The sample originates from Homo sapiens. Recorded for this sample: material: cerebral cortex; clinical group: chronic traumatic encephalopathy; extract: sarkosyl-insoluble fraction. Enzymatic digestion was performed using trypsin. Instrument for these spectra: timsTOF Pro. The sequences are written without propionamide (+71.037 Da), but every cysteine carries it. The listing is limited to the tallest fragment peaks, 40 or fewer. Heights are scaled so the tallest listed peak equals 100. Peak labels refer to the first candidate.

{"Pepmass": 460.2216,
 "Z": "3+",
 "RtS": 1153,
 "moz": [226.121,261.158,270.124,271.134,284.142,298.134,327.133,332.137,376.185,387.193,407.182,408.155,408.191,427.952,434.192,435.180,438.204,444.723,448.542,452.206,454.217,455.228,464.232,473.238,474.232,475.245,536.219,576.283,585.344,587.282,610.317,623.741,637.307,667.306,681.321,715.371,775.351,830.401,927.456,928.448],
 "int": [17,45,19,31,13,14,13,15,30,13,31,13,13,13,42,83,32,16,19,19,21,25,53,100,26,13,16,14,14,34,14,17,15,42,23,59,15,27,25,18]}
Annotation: y2 +NK at 261.158, y3 +D at 376.185, y4 +P at 473.238, y5 +N at 587.282, y6 +K at 715.371, y7 +D at 830.401, y8 +P at 927.456, y8^2 at 464.232, b3 +QWH at 452.206, y4-H2O at 455.228, b3-H2O at 434.192, b3-NH3 at 435.180, b6-NH3 at 775.351, prec-H2O^3 at 454.217, internal NPD at 327.133, internal PDKNPD at 667.306
Likeliest peptide: QWHPDKNPDNK
Confidence in the match: 99%
Modified residues: none
Formula: C60H87N19O19
Theoretical neutral mass: 1377.6426 Da
Matched intensity: 60%
Backbone bonds with an ion: 7 of 10
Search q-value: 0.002
Organism: Homo sapiens
Cleavage: one end was not made by the enzyme
Order not fixed by the main ion series: Q1-H3, N10-K11